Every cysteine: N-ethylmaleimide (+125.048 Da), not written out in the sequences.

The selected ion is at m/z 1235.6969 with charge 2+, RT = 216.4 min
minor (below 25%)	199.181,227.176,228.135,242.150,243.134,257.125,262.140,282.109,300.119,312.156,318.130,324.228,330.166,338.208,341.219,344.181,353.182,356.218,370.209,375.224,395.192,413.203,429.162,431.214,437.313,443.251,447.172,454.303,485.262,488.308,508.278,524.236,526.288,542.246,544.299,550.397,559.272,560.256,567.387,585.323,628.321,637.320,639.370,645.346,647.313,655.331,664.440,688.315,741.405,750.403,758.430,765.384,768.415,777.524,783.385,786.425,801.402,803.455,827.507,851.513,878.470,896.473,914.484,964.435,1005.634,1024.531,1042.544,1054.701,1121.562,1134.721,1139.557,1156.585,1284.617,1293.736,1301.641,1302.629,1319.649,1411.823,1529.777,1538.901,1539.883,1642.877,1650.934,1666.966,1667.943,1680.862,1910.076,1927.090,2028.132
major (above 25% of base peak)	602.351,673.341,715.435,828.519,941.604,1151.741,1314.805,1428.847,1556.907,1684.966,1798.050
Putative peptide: LLESTELQQNYPILLLNLIDK
Confidence: 99%
Could also be: n/a
Mods: none | Calculated monoisotopic mass: 2469.3730 Da | Intensity explained: 85% | Bond coverage: 17 of 20 | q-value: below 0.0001 | Protein match: Exportin-2 (Cse1, Q9XZU1) | Measured neutral mass: 2469.379 Da
Fragment assignments:
ion	m/z
a2	199.181
b2	227.176
internal LN	228.135
internal LQ	242.150
internal LE	243.134
internal QQ	257.125
y2	262.140
internal EST-18	300.119
internal LES-18	312.156
internal EST	318.130
internal PIL	324.228
internal LES	330.166
b3-18	338.208
internal LLN	341.219
internal TEL	344.181
b3	356.218
internal LQQ	370.209
y3	375.224
internal LEST	431.214
internal PILL	437.313
b4	443.251
internal ESTE	447.172
internal LLLN	454.303
y4	488.308
b5-18	526.288
b5	544.299
internal PILLL	550.397
y5-17	585.323
y5	602.351
a6	645.346
b6-18	655.331
internal PILLLN	664.440
b6	673.341
y6	715.435
a7	758.430
b7-18	768.415
b7	786.425
y7	828.519
b8-18	896.473
b8	914.484
y8	941.604
b9-18	1024.531
b9	1042.544
y10-17	1134.721
b10-17	1139.557
y10	1151.741
b10	1156.585
b11-18	1301.641
b11-17	1302.629
y11	1314.805
b11	1319.649
y12-17	1411.823
y12	1428.847
b13	1529.777
y13-18	1538.901
y13-17	1539.883
y13	1556.907
b14	1642.877
y14-18	1666.966
y14-17	1667.943
y14	1684.966
y15	1798.050
y16-17	1910.076
y16	1927.090
y17	2028.132

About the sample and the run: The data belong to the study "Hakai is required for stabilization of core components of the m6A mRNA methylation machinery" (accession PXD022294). The sample comes from Drosophila melanogaster. Digestion enzyme: trypsin. Acquisition: HCD on Q Exactive Plus.